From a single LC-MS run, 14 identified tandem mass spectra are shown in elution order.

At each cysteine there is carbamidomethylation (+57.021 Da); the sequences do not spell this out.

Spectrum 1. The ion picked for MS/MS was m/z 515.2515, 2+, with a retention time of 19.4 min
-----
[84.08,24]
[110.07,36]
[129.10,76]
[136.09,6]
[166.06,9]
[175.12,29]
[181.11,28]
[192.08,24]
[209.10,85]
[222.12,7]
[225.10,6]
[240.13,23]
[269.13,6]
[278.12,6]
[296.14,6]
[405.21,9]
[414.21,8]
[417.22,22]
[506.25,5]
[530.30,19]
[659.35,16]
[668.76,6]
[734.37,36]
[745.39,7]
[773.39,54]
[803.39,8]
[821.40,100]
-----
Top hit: AHSTVETER, very strong
Chemical formula: C41H68N14O17; Bonds covered: 4 of 8; From protein: DmX-like protein 2 (Dmxl2, Q8BPN8)
Peak labels:
- 175.12: y(1)
- 405.21: y(3)
- 734.37: y(6)
- 821.40: y(7)
- 209.10: b(2)
- 296.14: b(3)
- 803.39: y(7)-H2O
- 278.12: b(3)-H2O
- 181.11: a(2)
- 506.25: prec-H2O++
- 225.10: int. HS
- 110.07: immonium H

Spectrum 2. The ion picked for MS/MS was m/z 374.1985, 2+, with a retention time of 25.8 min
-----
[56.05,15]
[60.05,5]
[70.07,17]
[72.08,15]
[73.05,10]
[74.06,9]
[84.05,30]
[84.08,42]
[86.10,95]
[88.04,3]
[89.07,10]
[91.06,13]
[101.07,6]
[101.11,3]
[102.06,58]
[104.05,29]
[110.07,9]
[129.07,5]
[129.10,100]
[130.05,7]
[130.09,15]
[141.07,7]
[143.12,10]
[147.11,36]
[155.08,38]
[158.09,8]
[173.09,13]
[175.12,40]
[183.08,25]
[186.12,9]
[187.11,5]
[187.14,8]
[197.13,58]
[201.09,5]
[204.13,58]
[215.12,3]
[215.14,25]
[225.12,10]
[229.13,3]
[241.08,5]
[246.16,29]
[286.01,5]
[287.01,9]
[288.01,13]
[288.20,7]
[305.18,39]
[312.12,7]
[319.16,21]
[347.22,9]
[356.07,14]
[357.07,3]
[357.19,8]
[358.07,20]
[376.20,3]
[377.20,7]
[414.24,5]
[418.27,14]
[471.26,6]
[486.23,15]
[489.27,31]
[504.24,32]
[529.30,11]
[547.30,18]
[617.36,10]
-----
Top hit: EAELTGK, very strong
Chemical formula: C31H54N8O13; Bonds covered: 5 of 6; From protein: FERM domain-containing protein 4A (Frmd4a, Q8BIE6)
Peak labels:
- 147.11: y(1)
- 204.13: y(2)
- 305.18: y(3)
- 418.27: y(4)
- 201.09: b(2)
- 129.10: y(1)-H2O
- 130.09: y(1)-NH3
- 186.12: y(2)-H2O
- 187.11: y(2)-NH3
- 529.30: y(5)-H2O
- 183.08: b(2)-H2O
- 312.12: b(3)-H2O
- 102.06: a(1)
- 173.09: a(2)
- 74.06: immonium T
- 84.05: immonium E-H2O
- 84.08: immonium K-NH3
- 86.10: immonium L/I
- 101.11: immonium K

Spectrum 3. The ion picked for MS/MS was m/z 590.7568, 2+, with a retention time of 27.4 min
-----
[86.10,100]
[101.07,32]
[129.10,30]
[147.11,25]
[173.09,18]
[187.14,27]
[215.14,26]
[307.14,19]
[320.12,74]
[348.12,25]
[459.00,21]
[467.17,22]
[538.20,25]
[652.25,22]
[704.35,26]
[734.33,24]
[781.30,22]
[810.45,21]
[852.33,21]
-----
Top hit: LTNAENACCK, very strong
Chemical formula: C45H77N15O18S2; Bonds covered: 8 of 9; From protein: Rap1 GTPase-activating protein 2 (Rap1gap2, Q5SVL6)
Peak labels:
- 147.11: y(1)
- 307.14: y(2)
- 467.17: y(3)
- 538.20: y(4)
- 652.25: y(5)
- 781.30: y(6)
- 852.33: y(7)
- 215.14: b(2)
- 129.10: y(1)-H2O
- 187.14: a(2)
- 86.10: immonium L/I

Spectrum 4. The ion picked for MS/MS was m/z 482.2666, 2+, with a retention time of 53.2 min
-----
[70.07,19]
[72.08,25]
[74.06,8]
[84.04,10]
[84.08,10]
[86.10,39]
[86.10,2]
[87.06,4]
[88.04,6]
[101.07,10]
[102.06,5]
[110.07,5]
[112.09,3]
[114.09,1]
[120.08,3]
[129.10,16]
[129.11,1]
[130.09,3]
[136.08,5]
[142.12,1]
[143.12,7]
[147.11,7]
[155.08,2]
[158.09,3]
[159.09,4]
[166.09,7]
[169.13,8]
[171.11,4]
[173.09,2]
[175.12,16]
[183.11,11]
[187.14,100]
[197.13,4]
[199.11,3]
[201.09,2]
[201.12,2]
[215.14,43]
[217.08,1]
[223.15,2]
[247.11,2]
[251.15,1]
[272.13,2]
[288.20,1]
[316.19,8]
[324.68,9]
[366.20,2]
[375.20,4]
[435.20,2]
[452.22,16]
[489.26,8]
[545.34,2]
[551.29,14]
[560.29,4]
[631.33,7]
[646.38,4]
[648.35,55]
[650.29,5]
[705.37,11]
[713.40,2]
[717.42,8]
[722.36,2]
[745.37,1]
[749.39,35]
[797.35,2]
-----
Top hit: TITPVYNR, very strong
Chemical formula: C43H70N12O13; Bonds covered: 5 of 7; From protein: Tight junction protein 1 (Tjp1, P39447)
Peak labels:
- 175.12: y(1)
- 452.22: y(3)
- 551.29: y(4)
- 648.35: y(5)
- 324.68: y(5)++
- 749.39: y(6)
- 375.20: y(6)++
- 215.14: b(2)
- 316.19: b(3)
- 158.09: y(1)-NH3
- 272.13: y(2)-NH3
- 435.20: y(3)-NH3
- 631.33: y(5)-NH3
- 366.20: y(6)-H2O++
- 197.13: b(2)-H2O
- 74.06: a(1)
- 187.14: a(2)
- 171.11: int. TP-CO
- 199.11: int. TP
- 70.07: immonium P
- 72.08: immonium V
- 86.10: immonium L/I
- 87.06: immonium N
- 112.09: immonium R-NH3
- 129.11: immonium R
- 136.08: immonium Y

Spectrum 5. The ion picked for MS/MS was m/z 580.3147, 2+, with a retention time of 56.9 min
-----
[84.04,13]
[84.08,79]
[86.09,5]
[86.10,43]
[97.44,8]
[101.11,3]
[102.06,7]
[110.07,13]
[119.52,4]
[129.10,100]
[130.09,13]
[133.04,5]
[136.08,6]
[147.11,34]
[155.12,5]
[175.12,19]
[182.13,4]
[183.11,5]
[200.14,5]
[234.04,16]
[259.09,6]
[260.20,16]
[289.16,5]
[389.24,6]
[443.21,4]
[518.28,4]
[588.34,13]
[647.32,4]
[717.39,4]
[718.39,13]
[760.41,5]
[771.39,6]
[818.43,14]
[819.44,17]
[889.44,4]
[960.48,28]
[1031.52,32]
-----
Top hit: KAAELEEELK, very strong
Chemical formula: C50H86N12O19; Bonds covered: 9 of 9; From protein: Protein phosphatase 1 regulatory subunit 12C (Ppp1r12c, Q3UMT1)
Peak labels:
- 147.11: y(1)
- 260.20: y(2)
- 389.24: y(3)
- 518.28: y(4)
- 647.32: y(5)
- 760.41: y(6)
- 889.44: y(7)
- 960.48: y(8)
- 1031.52: y(9)
- 200.14: b(2)
- 771.39: b(7)
- 129.10: y(1)-H2O
- 130.09: y(1)-NH3
- 182.13: b(2)-H2O
- 183.11: b(2)-NH3
- 101.11: a(1)
- 443.21: int. AELE
- 84.04: immonium E-H2O
- 84.08: immonium K-NH3
- 86.10: immonium L/I
- 102.06: immonium E

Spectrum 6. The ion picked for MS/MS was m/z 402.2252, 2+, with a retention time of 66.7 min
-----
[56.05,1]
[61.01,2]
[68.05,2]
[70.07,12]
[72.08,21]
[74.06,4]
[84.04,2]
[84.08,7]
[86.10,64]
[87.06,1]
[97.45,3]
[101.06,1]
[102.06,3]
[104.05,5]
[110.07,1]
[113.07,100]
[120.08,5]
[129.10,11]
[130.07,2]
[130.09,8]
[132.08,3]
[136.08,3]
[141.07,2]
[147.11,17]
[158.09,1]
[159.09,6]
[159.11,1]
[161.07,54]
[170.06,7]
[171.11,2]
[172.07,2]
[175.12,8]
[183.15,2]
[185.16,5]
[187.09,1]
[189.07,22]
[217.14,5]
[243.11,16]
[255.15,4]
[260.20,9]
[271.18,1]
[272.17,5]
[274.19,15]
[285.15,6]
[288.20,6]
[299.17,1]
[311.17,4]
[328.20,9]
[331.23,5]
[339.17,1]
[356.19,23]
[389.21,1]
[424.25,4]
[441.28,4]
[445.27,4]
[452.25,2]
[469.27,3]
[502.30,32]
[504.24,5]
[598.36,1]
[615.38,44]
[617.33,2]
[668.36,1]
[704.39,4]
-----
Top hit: GMLGNAIK, very strong
Chemical formula: C34H62N10O10S; Bonds covered: 6 of 7
Peak labels:
- 147.11: y(1)
- 260.20: y(2)
- 331.23: y(3)
- 445.27: y(4)
- 502.30: y(5)
- 615.38: y(6)
- 189.07: b(2)
- 129.10: y(1)-H2O
- 130.09: y(1)-NH3
- 161.07: a(2)
- 171.11: int. LG
- 172.07: int. GN
- 243.11: int. GNA
- 285.15: int. LGN
- 299.17: int. NAI
- 356.19: int. LGNA
- 84.08: immonium K-NH3
- 86.10: immonium L/I
- 87.06: immonium N
- 104.05: immonium M

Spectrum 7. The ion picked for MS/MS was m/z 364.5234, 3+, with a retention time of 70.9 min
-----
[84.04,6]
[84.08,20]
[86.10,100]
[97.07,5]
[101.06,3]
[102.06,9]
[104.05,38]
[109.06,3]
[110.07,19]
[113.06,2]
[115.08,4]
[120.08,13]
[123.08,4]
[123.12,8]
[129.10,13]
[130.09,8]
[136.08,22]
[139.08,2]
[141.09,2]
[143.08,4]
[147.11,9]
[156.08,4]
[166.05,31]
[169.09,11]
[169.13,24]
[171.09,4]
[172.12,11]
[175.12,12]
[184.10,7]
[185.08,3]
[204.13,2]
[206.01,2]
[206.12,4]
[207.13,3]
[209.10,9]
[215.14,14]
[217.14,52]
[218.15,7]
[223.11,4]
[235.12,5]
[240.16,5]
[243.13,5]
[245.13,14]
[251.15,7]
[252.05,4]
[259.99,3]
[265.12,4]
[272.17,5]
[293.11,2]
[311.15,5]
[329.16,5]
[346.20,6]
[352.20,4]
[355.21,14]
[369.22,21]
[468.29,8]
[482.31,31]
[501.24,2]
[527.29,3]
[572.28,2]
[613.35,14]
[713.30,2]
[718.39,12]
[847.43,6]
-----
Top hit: MLESYLHAK, very strong
Chemical formula: C49H78N12O14S; Bonds covered: 6 of 8; From protein: Histone-arginine methyltransferase CARM1 (Carm1, Q9WVG6)
Peak labels:
- 147.11: y(1)
- 218.15: y(2)
- 355.21: y(3)
- 468.29: y(4)
- 718.39: y(6)
- 847.43: y(7)
- 245.13: b(2)
- 129.10: y(1)-H2O
- 130.09: y(1)-NH3
- 217.14: a(2)
- 209.10: int. HA
- 215.14: int. LE-CO
- 243.13: int. LE
- 251.15: int. LH
- 501.24: int. SYLH
- 84.04: immonium E-H2O
- 84.08: immonium K-NH3
- 86.10: immonium L/I
- 102.06: immonium E
- 104.05: immonium M
- 110.07: immonium H
- 136.08: immonium Y

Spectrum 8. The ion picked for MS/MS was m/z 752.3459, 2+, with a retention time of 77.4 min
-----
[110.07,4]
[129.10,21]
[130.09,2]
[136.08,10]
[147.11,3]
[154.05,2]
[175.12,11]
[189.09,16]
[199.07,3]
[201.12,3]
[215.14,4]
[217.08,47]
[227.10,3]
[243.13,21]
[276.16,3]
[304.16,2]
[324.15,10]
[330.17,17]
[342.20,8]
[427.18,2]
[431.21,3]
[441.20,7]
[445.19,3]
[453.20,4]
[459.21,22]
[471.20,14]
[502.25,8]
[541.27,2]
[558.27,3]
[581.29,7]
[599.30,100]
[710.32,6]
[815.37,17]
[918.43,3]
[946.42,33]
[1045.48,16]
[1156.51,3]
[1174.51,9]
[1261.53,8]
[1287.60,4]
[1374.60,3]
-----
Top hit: SEIEVMSEPPEEK, very strong
Chemical formula: C63H102N14O26S; Bonds covered: 9 of 12; From protein: SLIT-ROBO Rho GTPase-activating protein 2 (Srgap2, Q91Z67)
Peak labels:
- 147.11: y(1)
- 276.16: y(2)
- 502.25: y(4)
- 599.30: y(5)
- 815.37: y(7)
- 946.42: y(8)
- 1045.48: y(9)
- 1174.51: y(10)
- 1287.60: y(11)
- 217.08: b(2)
- 330.17: b(3)
- 459.21: b(4)
- 558.27: b(5)
- 129.10: y(1)-H2O
- 130.09: y(1)-NH3
- 581.29: y(5)-H2O
- 1156.51: y(10)-H2O
- 199.07: b(2)-H2O
- 441.20: b(4)-H2O
- 189.09: a(2)
- 431.21: a(4)
- 215.14: int. EI-CO
- 227.10: int. EP
- 243.13: int. EI
- 324.15: int. EPP
- 342.20: int. IEV
- 453.20: int. EPPE

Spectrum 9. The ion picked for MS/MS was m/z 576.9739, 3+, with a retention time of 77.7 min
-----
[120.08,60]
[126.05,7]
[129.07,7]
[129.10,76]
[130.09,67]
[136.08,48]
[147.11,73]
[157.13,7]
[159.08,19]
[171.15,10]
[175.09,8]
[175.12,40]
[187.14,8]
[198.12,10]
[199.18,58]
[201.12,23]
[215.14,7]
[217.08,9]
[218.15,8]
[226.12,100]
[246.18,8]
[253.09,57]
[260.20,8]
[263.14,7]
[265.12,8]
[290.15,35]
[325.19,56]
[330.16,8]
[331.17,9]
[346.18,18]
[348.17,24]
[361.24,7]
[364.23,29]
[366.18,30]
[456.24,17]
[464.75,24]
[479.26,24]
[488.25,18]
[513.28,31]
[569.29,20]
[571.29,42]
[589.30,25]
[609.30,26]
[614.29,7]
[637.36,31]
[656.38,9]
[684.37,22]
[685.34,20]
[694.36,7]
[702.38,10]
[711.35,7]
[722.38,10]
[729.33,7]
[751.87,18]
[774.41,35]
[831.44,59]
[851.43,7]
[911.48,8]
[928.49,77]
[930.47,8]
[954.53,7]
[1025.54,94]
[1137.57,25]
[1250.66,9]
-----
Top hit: LIHDLPEHHFETLK, very strong
Chemical formula: C80H121N21O22; Bonds covered: 10 of 13; From protein: Rho GTPase-activating protein 21 (Arhgap21, Q6DFV3)
Peak labels:
- 147.11: y(1)
- 260.20: y(2)
- 361.24: y(3)
- 637.36: y(5)
- 774.41: y(6)
- 911.48: y(7)
- 456.24: y(7)++
- 1137.57: y(9)
- 569.29: y(9)++
- 1250.66: y(10)
- 751.87: y(12)++
- 364.23: b(3)
- 479.26: b(4)
- 129.10: y(1)-H2O
- 130.09: y(1)-NH3
- 199.18: a(2)
- 571.29: prec-NH3+++
- 366.18: int. IHD
- 120.08: immonium F

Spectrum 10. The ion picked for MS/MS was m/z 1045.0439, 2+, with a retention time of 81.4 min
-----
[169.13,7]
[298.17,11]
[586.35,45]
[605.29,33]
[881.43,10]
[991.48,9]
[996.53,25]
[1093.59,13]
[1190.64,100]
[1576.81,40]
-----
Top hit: GASPVTPSTTPPPPTDPQLTK, strong
Chemical formula: C92H149N23O32; Bonds covered: 5 of 20; From protein: Centrosomal protein of 170 kDa protein B (Cep170b, Q80U49)
Peak labels:
- 586.35: y(5)
- 996.53: y(9)
- 1093.59: y(10)
- 1190.64: y(11)
- 1576.81: y(15)
- 881.43: b(10)-H2O
- 298.17: int. PVT
- 605.29: int. PPPPTD

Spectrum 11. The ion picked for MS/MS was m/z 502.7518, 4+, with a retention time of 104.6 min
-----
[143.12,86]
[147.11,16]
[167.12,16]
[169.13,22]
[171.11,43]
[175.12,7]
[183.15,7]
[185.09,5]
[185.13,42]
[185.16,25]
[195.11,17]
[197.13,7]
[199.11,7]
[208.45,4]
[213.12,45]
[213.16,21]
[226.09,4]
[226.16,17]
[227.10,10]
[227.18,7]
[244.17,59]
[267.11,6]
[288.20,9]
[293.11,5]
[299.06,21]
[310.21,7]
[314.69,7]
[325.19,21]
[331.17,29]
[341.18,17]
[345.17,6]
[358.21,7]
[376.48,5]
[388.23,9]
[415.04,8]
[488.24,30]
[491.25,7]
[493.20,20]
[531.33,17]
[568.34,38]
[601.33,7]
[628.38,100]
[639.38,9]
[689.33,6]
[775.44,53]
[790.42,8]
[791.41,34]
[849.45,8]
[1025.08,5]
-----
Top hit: ILM[Oxidation]DRTQTCTGSSLSPPK, strong
Chemical formula: C82H142N24O30S2; Bonds covered: 7 of 17; From protein: E3 ubiquitin-protein ligase TRIM8 (Trim8, Q99PJ2)
Peak labels:
- 147.11: y(1)
- 244.17: y(2)
- 171.11: y(3)++
- 628.38: y(6)
- 314.69: y(6)++
- 358.21: y(7)++
- 227.18: b(2)
- 488.24: b(8)++
- 226.16: y(2)-H2O
- 310.21: b(3)-CH4SO

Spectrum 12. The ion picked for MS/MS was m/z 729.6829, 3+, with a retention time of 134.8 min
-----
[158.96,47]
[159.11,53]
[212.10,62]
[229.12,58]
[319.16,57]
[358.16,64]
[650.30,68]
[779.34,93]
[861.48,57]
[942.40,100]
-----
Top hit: VEEILAQADYLYESGETEK, strong
Chemical formula: C96H147N21O37; Bonds covered: 5 of 18; From protein: Regulator of microtubule dynamics protein 1 (Rmdn1, Q9DCV4)
Peak labels:
- 650.30: y(6)
- 779.34: y(7)
- 942.40: y(8)
- 229.12: b(2)
- 358.16: b(3)

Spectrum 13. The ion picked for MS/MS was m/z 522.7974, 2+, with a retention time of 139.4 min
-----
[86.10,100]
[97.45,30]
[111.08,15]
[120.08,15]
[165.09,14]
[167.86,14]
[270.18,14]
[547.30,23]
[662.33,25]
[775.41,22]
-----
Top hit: VGLLDLMQR, strong
Chemical formula: C45H81N13O13S; Bonds covered: 3 of 8; From protein: Microtubule-actin cross-linking factor 1, isoforms 1/2/3/4 (Macf1, Q9QXZ0)
Peak labels:
- 547.30: y(4)
- 662.33: y(5)
- 775.41: y(6)
- 270.18: b(3)
- 86.10: immonium L/I

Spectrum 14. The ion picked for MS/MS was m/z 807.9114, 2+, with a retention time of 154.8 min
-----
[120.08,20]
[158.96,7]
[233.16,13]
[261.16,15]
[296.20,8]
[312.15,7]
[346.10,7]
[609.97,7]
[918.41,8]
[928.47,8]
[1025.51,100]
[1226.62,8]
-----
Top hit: LFESLPSYFDLQR, strong
Chemical formula: C76H111N17O22; Bonds covered: 3 of 12; From protein: T-cell activation inhibitor, mitochondrial (TCAIM, Q66JZ4)
Peak labels:
- 928.47: y(7)
- 1025.51: y(8)
- 261.16: b(2)
- 233.16: a(2)
- 120.08: immonium F

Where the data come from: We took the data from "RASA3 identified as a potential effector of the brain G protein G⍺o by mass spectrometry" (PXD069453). The sample was obtained from Mus musculus. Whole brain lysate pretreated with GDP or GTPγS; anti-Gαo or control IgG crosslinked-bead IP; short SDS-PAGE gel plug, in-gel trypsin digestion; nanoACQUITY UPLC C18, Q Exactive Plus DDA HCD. Experimental condition: material: whole brain lysate immunoprecipitate; treatment: control IgG IP; extract: gel plug in-gel tryptic digest. The digest was prepared with trypsin. Instrument | Q Exactive Plus.